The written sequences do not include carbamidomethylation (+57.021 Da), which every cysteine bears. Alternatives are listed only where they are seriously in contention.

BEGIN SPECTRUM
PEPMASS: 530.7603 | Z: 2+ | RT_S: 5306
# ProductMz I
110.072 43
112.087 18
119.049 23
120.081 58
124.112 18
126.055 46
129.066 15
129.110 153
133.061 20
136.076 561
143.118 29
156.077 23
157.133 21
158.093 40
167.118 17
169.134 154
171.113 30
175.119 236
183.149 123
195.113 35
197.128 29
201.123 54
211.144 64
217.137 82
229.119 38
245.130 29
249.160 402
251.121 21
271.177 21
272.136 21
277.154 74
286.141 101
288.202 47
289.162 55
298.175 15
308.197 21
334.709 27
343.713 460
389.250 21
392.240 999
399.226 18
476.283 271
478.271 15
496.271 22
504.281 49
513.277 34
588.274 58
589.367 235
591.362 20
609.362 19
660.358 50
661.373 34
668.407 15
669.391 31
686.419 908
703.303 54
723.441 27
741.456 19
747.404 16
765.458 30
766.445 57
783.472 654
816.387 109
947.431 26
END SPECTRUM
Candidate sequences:
#1 LMLDSYYR, probability 75%
What each peak is: 175.119 y1, 588.274 y4, 703.303 y5, 816.387 y6, 947.431 y7, 245.130 b2, 158.093 y1-NH3, 217.137 a2, 112.087 immonium R-NH3, 136.076 immonium Y

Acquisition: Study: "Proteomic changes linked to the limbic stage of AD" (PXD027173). The sample derives from Homo sapiens. The protein sample was treated with trypsin for digestion. Acquisition: HCD on Q Exactive HF.